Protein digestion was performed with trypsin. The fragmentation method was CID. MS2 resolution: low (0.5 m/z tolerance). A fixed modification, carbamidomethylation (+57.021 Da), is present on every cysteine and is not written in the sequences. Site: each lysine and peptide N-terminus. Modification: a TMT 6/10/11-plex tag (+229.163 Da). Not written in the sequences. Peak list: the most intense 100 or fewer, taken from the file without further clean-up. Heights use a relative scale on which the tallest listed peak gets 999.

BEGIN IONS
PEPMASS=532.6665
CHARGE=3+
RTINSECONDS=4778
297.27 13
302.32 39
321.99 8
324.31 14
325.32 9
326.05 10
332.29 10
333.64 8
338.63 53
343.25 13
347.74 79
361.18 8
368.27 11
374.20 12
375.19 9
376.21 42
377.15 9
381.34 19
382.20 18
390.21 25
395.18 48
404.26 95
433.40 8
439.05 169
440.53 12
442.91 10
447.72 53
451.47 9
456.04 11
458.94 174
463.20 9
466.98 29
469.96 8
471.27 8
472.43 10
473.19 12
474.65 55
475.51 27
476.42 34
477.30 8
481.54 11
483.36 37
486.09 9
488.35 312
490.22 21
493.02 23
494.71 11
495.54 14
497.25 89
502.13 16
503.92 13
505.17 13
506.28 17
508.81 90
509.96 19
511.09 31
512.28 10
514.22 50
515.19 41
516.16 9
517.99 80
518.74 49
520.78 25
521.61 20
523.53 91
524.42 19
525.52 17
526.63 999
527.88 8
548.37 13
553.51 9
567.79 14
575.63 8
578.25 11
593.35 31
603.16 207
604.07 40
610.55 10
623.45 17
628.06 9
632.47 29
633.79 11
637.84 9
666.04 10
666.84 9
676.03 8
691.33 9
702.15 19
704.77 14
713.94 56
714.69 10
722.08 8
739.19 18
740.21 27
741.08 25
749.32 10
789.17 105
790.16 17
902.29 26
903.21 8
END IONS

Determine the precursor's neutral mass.
1594.978 Da, found by subtracting 1.00728 from the m/z and multiplying the difference by 3.

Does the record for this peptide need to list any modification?
Negative.

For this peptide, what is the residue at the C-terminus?
R (arginine).

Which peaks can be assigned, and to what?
[(404.26, "b5++"), (439.05, "b6-H2O++"), (488.35, "y4-H2O or b7-H2O++"), (497.25, "b7++"), (526.63, "precursor-H2O+++"), (593.35, "b3"), (603.16, "y5"), (604.07, "y5 iso1")]

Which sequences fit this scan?
LLHTISVPALFR, probability 0.98

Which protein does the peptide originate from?
Biogenesis of lysosome-related organelles complex 1 subunit 4 (Bloc1s4, Q8VED2), residues 172 to 183.

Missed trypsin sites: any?
No missed cleavages.

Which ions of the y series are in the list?
y5.

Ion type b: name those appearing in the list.
b3, b5 and b7.